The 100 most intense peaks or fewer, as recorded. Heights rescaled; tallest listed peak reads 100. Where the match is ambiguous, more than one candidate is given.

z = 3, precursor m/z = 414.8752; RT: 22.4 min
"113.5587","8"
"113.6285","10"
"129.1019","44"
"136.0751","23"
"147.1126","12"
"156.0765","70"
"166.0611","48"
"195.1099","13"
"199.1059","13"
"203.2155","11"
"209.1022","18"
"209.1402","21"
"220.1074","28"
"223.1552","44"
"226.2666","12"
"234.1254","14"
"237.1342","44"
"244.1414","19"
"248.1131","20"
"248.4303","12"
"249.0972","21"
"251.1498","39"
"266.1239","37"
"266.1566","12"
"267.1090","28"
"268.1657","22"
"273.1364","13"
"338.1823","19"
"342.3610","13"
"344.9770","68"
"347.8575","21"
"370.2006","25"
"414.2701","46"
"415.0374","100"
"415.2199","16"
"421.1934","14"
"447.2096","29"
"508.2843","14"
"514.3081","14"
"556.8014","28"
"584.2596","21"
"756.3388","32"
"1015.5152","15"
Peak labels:
| m/z | ion |
|---|---|
| 156.0765 | y1 +H |
| 421.1934 | y3 +HQ |
| 584.2596 | y4 +Y |
| 756.3388 | y6 +AT |
| 447.2096 | y7^2 +H |
| 237.1342 | b2 +VH |
| 244.1414 | b4^2 +IH |
| 266.1239 | y2-H2O |
| 267.1090 | y2-NH3 |
| 209.1402 | a2 |
| 136.0751 | immonium Y |
Candidates: {"VHIHATYHQH": "99%"}
Modifications: none
Theoretical neutral mass: 1241.6054 Da
Precursor mass error: -1.3 ppm
Matched intensity: 30%
Cleavages seen: 6 of 9
Species: Homo sapiens
Specificity: one end was not made by the enzyme

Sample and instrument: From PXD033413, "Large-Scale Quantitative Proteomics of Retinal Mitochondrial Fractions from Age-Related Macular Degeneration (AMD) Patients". The sample analysed here came from Homo sapiens. Experimental condition: material: retinal pigment epithelium, organelle-enriched fraction; clinical group: no AMD (Minnesota Grading System stage 1). The peptides come from proteins digested with trypsin. Analysis was carried out on Orbitrap Fusion Lumos.